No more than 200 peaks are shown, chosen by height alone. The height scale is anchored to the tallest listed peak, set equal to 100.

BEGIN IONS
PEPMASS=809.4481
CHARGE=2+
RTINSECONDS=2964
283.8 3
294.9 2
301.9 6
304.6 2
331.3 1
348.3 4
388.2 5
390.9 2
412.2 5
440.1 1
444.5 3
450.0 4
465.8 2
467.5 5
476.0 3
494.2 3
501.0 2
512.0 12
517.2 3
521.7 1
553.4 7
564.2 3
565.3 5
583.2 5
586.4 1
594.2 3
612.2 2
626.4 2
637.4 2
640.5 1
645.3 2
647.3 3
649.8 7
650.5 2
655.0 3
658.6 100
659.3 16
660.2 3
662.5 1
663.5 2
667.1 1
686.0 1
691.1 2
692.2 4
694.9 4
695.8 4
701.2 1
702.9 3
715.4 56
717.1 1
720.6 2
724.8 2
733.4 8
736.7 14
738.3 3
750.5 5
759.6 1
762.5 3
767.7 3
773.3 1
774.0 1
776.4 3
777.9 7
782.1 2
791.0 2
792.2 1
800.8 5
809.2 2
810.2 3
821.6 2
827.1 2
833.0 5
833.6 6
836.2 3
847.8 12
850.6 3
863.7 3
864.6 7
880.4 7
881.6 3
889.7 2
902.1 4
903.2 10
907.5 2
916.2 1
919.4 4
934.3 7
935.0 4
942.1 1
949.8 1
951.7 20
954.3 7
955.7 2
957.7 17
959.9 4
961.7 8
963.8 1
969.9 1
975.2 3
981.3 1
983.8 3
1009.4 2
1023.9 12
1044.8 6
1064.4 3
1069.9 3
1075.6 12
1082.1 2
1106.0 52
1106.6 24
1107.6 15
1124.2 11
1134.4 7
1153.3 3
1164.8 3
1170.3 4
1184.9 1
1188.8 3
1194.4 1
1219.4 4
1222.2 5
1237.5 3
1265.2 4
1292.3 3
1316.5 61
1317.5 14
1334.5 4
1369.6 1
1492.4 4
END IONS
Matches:
1. TSLPLPETIAETFAK: high
Modified residues: none; Formula: C74H120N16O24; Monoisotopic mass: 1616.8661 Da; Explained intensity: 38%; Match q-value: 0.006; Source protein: DegV family protein with EDD domain (C8U37_12034, A0A2T5IDA6); Residues: 63-77; Protein's organism: Trichococcus patagoniensis; Observed mass: 1616.882 Da; Residues the ladder does not order: T1-S2, P6-E7, T8-K15
Peak annotations:
y8	880.4
y10	1106.6
y11	1219.4
y12	1316.5
y12++	658.6
y13++	715.4
b3	301.9
b5	512.0
b7	738.3
b5-H2O	494.2
y10 isotope	1107.6
y12 isotope	1317.5

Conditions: Organism of origin: Trichococcus patagoniensis. Conditions of this sample: strain: DSM 18806T; material: cells; treatment: growth at 30 °C; extract: French press lysate, in-gel tryptic digest; fraction: gel slice c. The peptides come from proteins digested with trypsin. MS instrument: LTQ Orbitrap | fragmentation: CID. Fragment masses are of low resolution, good to about 0.5 m/z.